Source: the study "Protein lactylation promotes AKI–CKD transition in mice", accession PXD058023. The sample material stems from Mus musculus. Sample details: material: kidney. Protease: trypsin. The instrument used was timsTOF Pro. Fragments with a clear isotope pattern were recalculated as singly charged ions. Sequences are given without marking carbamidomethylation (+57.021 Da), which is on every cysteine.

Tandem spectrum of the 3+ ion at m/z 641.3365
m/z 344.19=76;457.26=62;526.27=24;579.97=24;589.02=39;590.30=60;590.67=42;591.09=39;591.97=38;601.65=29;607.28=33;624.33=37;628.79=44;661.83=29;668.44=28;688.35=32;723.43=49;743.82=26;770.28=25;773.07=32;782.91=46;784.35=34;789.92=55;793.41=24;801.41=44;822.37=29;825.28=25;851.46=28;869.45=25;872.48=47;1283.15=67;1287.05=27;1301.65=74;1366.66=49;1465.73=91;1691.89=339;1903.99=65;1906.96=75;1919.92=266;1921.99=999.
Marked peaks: 344.19 -> b3, 457.26 -> b4, 851.46 -> y6, 1366.66 -> y10, 1465.73 -> y11, 1691.89 -> y13, 1921.99 -> precursor
Putative peptide: TELLVDRDEEVK(hib)SFR 30%; else another sequence or form 70%
Neutral mass: 1920.988 Da